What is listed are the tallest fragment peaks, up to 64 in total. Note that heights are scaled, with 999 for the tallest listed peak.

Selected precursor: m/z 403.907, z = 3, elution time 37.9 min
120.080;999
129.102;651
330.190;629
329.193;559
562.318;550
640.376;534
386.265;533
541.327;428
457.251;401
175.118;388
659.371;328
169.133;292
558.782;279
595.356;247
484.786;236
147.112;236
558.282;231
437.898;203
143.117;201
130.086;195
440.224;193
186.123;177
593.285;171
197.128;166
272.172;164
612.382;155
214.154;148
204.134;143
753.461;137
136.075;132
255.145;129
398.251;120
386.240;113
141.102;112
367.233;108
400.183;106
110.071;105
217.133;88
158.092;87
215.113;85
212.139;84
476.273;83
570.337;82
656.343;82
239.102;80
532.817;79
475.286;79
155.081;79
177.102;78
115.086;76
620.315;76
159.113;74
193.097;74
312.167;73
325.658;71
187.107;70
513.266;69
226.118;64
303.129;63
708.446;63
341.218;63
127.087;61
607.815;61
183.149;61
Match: (cam)-AIRLELQGPR
Confidence in the match: likely, 80%
Observed mass: 1208.699 Da
Annotation: {"y3": 329.193, "b5": 640.376, "y9(2+)": 541.327, "y4": 457.251, "y1": 175.118, "y8(2+)": 484.786, "y4-NH3": 440.224, "y2": 272.172, "a5": 612.382, "a2": 214.154, "b6": 753.461, "y2-NH3": 255.145, "b3": 398.251, "y1-NH3": 158.092, "y8-NH3(2+)": 476.273, "y5": 570.337, "y9-NH3(2+)": 532.817, "y3-NH3": 312.167}

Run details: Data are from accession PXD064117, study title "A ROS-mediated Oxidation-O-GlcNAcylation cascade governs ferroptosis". Taxonomy: Homo sapiens. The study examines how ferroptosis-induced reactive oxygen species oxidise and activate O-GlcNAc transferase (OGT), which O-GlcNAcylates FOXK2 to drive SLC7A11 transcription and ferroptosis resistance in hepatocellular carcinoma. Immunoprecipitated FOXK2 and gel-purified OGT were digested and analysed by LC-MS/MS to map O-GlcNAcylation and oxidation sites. Recorded for this sample: material: immunoprecipitated FOXK2 protein; extract: FOXK2 immunoprecipitation, S-Trap digest. Digestion was done with trypsin. Run on Orbitrap Fusion Lumos, fragmented with HCD.